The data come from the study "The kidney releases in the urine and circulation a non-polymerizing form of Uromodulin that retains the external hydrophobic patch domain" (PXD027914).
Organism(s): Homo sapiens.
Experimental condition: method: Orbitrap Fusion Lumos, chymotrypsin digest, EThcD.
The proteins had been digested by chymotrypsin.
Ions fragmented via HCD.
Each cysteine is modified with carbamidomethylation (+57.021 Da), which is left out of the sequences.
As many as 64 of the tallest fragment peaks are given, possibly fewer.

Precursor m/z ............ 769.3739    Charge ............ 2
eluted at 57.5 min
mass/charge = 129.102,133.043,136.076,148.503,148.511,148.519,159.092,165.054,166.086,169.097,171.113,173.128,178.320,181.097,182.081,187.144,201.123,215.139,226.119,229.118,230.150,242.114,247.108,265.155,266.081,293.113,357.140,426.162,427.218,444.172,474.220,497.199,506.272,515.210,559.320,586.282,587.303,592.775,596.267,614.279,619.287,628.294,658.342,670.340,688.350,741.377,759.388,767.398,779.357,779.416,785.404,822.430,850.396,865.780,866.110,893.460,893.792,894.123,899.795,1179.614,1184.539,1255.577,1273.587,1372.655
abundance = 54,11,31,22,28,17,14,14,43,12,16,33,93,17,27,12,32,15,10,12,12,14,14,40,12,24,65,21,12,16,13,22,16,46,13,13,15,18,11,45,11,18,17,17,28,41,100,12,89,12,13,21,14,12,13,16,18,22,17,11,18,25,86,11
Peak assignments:
166.086 → y1 +F
265.155 → y2 +V
779.357 → y8
850.396 → y9 +A
230.150 → b2 +TK
474.220 → b4 +EN(deam)
587.303 → b5 +L
688.350 → b6 +T
759.388 → b7 +A
1273.587 → b13
1372.655 → b14 +V
670.340 → b6-H2O
741.377 → b7-H2O
1184.539 → b12-H2O
592.775 → b12-H2O²⁺
1255.577 → b13-H2O
628.294 → b13-H2O²⁺
226.119 → int. APG
242.114 → int. PGS
357.140 → int. PGSD
444.172 → int. PGSDS
515.210 → int. PGSDSA
Likeliest peptide: TKEN(deam)LTAPGSDSAVF
How sure: 0.95
PTMs: deamidation on N4
Theoretical neutral mass: 1536.7308 Da
Precursor error: +1.6 ppm
Explained intensity: 46%
Bonds covered: 7 of 14
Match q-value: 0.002
Source protein: Ceruloplasmin (CP, P00450)
Position in protein: 394-408
Taxon: Homo sapiens
Residues the ladder does not order: T1-K2, E3-N4, P8-A13